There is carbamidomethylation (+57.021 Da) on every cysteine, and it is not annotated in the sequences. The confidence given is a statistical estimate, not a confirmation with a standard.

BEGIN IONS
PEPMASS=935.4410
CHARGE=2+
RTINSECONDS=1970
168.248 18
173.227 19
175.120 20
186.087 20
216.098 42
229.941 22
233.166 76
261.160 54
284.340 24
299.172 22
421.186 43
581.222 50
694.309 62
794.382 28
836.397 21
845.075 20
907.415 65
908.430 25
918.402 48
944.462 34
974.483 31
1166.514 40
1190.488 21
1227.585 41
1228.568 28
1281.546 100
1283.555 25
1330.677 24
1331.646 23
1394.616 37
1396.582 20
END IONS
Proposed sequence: FLSQIDCVNVLCCNK
Match confidence: 0.98
Modifications: only the fixed ones
Monoisotopic mass: 1868.8583 Da
Error: +4.9 ppm
Explained intensity: 52%
Cleavages seen: 8 of 14
Observed mass: 1868.867 Da
Interpreted peaks:
  421.19 y3
  581.22 y4
  694.31 y5
  907.42 y7
  1166.51 y9
  1281.55 y10
  1394.62 y11
  261.16 b2
  233.17 a2
  216.10 int(SQ)

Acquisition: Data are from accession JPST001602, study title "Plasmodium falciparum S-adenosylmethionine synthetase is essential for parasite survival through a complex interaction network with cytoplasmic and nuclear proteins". The study characterises S-adenosylmethionine synthetase (PfSAMS) of Plasmodium falciparum with a conditional knockdown and proximity-dependent biotin identification (BioID). Parasite lines expressing PfSAMS fused to GFP-BirA were biotin-labelled, and biotinylated proteins from schizonts or gametocytes were enriched on streptavidin and compared with controls to define the PfSAMS interaction network. Experimental condition: organism: Plasmodium falciparum; strain: NF54; extract: streptavidin pull-down of biotinylated proteins; method: nanoLC-MS/MS Orbitrap Exploris 480 DDA positive mode. Proteins were digested with trypsin. How were the ions fragmented? By HCD.